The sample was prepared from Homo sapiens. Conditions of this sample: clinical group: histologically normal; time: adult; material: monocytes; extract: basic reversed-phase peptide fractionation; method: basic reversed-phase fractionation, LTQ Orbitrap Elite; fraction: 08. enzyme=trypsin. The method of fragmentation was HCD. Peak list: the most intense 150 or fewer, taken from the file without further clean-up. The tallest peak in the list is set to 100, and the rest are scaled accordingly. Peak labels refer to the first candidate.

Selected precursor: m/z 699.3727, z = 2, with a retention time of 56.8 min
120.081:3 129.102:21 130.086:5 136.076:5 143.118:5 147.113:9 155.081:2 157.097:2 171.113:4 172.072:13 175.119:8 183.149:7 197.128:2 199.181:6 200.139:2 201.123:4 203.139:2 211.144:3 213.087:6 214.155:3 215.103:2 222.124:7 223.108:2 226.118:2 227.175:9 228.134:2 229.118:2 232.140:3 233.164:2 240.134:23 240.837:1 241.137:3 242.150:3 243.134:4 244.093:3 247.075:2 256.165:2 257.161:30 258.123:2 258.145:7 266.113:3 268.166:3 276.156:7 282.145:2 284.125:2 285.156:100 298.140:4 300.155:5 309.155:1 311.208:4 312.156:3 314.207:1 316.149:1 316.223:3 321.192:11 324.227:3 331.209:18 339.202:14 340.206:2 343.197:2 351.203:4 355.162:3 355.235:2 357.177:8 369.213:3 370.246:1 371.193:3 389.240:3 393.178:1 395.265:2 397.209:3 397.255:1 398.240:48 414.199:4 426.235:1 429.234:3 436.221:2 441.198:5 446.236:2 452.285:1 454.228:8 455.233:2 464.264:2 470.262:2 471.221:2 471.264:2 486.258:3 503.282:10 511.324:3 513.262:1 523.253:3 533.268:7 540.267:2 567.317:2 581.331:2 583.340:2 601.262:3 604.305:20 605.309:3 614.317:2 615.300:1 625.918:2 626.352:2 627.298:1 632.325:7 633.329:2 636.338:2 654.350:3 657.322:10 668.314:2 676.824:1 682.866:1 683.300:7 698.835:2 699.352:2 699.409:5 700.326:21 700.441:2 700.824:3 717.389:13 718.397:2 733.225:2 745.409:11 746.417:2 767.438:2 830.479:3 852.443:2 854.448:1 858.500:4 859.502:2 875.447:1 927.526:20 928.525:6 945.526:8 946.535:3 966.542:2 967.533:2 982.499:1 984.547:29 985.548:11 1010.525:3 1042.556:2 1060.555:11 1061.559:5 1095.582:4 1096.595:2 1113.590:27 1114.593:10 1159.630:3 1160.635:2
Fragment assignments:
- y_1, 175.12
- y_2, 232.14
- y_3, 331.21
- y_4, 446.24
- y_5, 533.27
- y_6, 604.31
- y_7, 717.39
- y_8, 830.48
- y_9, 927.53
- y_9^2, 464.26
- y_10, 984.55
- y_11, 1113.59
- b_2, 172.07
- b_3, 285.16
- b_4, 414.20
- b_5, 471.22
- y_10-18, 966.54
- y_11-18, 1095.58
- a_3, 257.16
- internal VG-28, 129.10
- internal GI-28, 143.12
- internal GP, 155.08
- internal VG, 157.10
- internal GI, 171.11
- internal PL-28, 183.15
- internal LL-28, 199.18
- internal PL, 211.14
- internal DV, 215.10
- internal LL, 227.18
- internal IE, 243.13
- internal EGP-18, 266.11
- internal GPL, 268.17
- internal GIE-18, 282.15
- internal EGP, 284.13
- internal GIE, 300.16
- internal PLL, 324.23
- internal GIEG, 357.18
- internal PLLA, 395.27
- internal IEGP, 397.21
- y_6 isotope, 605.31
- y_7 isotope, 718.40
- y_9 isotope, 928.53
- y_10 isotope, 985.55
- y_11 isotope, 1114.59
Best candidate: [Carbamyl]-AGIEGPLLASDVGR
Conf.: 99%
Alternative assignments: none in contention
Modified residues: carbamylation on the N-terminus
Molecular formula: C59H100N18O21
Precursor mass error: -0.1 ppm
Bond coverage: 12 of 13
From protein: Protein SON (SON, P18583)
Position in protein: 1750-1763
Taxon: Homo sapiens
Order not shown by the fragments: A1-G2